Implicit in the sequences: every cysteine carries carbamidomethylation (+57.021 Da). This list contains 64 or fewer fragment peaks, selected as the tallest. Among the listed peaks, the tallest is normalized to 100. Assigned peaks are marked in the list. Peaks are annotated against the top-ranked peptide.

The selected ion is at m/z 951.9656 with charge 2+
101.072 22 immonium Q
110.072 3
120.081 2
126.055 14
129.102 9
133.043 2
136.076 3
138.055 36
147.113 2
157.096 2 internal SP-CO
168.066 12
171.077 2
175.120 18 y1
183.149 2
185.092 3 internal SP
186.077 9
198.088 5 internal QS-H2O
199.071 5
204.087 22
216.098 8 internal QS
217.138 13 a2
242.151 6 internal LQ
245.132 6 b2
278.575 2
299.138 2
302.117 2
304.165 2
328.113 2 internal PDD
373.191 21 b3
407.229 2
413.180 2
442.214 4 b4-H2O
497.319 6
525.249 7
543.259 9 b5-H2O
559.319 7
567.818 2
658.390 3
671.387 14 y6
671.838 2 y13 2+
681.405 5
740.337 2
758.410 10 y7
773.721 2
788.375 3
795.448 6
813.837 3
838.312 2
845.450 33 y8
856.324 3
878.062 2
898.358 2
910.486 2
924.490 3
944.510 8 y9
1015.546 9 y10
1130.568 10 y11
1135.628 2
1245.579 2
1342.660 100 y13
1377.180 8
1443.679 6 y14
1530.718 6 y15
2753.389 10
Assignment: MLQSTPDDAVSSPVSNVR, almost certain
Modified residues: none
Theoretical neutral mass: 1901.9153 Da
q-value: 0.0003
Source protein: Calcium channel protein, putative (Tb10.70.4750, Q38BV7)
Residues: 2620-2637
Protein's organism: Trypanosoma brucei
Precursor neutral mass: 1901.917 Da

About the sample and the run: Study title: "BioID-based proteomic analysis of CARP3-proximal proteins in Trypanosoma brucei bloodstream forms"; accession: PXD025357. The sample was obtained from Trypanosoma brucei. The peptides result from digestion with trypsin. The data come from Q Exactive. Processing: isotope clusters collapsed and converted to charge 1; other peaks left as measured.